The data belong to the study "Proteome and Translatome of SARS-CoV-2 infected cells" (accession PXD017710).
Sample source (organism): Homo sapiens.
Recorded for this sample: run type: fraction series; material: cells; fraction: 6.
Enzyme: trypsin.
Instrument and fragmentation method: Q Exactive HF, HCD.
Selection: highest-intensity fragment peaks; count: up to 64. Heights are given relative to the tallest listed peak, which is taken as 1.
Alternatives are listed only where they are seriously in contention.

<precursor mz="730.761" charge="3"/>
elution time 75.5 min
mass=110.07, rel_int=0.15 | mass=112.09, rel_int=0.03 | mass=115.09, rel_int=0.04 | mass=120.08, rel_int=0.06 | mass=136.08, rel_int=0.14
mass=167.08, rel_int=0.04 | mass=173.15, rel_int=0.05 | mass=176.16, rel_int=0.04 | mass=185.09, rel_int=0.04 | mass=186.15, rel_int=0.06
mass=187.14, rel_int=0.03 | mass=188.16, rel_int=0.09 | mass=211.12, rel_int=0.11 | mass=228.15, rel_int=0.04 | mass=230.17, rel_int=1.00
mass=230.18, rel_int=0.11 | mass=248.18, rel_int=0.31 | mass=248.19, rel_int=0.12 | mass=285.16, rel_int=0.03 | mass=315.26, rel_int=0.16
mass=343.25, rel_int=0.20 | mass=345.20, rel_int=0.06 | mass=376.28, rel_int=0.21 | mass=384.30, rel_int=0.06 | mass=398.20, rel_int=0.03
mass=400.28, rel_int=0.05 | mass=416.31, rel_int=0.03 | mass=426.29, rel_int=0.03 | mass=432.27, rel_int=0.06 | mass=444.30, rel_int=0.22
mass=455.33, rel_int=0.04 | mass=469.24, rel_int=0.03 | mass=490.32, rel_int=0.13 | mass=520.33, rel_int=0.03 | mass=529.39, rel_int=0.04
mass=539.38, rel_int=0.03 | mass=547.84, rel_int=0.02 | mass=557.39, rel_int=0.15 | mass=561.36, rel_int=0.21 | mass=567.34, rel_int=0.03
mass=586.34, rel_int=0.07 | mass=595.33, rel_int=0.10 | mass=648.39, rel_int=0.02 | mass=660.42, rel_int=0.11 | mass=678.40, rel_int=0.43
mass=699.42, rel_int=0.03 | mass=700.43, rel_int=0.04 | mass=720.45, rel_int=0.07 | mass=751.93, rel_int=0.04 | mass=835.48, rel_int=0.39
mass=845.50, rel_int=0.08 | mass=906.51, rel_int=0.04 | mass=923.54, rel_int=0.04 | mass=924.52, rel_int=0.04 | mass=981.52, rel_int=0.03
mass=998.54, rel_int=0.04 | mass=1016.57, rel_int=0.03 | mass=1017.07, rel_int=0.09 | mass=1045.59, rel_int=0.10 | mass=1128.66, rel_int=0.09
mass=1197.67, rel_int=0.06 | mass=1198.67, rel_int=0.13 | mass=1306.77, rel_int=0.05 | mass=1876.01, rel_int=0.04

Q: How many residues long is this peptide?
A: A total of 16 residues.

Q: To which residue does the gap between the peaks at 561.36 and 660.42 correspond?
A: Difference 99.06, in line with valine (V) (residue mass 99.07).

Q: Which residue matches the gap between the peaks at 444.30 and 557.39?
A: The distance between the peaks is 113.09, which fits the residue mass of leucine or isoleucine (L/I), 113.08.

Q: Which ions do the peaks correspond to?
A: 112.09 -> immonium R-NH3 | 136.08 -> immonium Y | 167.08 -> internal-PS-H2O | 185.09 -> internal-PS | 228.15 -> internal-AR | 230.17 -> tag ion | 285.16 -> internal-VNA | 315.26 -> a1 | 343.25 -> b1 | 376.28 -> y1 | 398.20 -> internal-PSVN | 416.31 -> a2 | 426.29 -> b2-H2O | 444.30 -> b2 | 469.24 -> internal-PSVNA | 490.32 -> y2 | 529.39 -> a3 | 539.38 -> b3-H2O | 557.39 -> b3 | 561.36 -> y3 | 660.42 -> y4 | 678.40 -> y11(2+) | 720.45 -> b4 | 835.48 -> b5 | 845.50 -> y6 | 906.51 -> b6 | 924.52 -> y15(2+) | 1045.59 -> b7-NH3 | 1128.66 -> y9

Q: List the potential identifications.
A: (tmt)-LTIYDARPSVNAVANK(tmt) [0.99]

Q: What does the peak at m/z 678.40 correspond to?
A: m/z: 678.40 | Ion: y11(2+) | Description: the last 11 residues (ARPSVNAVANK), charge 2+

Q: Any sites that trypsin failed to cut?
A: It has none.

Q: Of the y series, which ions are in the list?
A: y1, y2, y3, y4, y6, y9, y11 and y15.